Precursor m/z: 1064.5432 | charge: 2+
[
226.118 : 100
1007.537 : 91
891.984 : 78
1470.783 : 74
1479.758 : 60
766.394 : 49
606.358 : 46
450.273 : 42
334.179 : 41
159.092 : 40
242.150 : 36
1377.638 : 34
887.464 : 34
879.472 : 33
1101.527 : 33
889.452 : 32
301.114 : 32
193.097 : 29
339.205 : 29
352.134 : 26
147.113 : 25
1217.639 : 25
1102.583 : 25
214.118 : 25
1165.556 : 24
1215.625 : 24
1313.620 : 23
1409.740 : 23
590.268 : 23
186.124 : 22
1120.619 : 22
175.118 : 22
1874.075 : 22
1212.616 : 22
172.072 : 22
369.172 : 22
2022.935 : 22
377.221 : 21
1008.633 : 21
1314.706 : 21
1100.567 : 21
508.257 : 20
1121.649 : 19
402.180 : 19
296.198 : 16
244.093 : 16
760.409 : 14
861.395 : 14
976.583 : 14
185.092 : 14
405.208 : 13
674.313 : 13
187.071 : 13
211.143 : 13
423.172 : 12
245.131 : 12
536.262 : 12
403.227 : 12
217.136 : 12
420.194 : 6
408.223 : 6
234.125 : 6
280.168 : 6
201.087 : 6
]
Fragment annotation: 147.113: y1, 214.118: int. GVG, 242.150: b3, 334.179: int. LGY, 352.134: int. GYM, 377.221: a4, 402.180: int. QC[+57.0215]L, 405.208: b4, 450.273: y4, 508.257: a5, 536.262: b5, 606.358: y6, 766.394: y7, 879.472: y8, 1007.537: y10, 1120.619: y11, 1479.758: y14
Leading candidate: ALGYMIAQC[+57.0215]LGAIC[+57.0215]GVGFVK
P(correct): 0.99
PTMs: carbamidomethylation on C9 and carbamidomethylation on C14
Chemical formula: C95H154N24O25S3
Error: +1.8 ppm
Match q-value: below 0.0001
Order not fixed by the main ion series: A1-G3, A7-C9, G11-A12, G15-V16, G17-V19

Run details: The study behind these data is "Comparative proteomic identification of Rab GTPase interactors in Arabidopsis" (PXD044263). Organism of origin: Arabidopsis thaliana. Liquid-grown seedling roots treated with NAA; DTSSP crosslinking, microsome solubilisation in CHAPS, anti-GFP magnetic bead co-IP; short SDS-PAGE, in-gel trypsin digestion; C18 nanoLC 60 min gradient, Q Exactive HF, top-12 HCD. Recorded for this sample: strain: Col-0; material: roots; treatment: naphthyl acetic acid; dose: 5 µM; time: 3 days after treatment (17 days growth); medium: 0.3x Murashige and Skoog, 1% sucrose, liquid; extract: anti-GFP co-immunoprecipitation of crosslinked microsomes. The enzyme used for digestion was trypsin.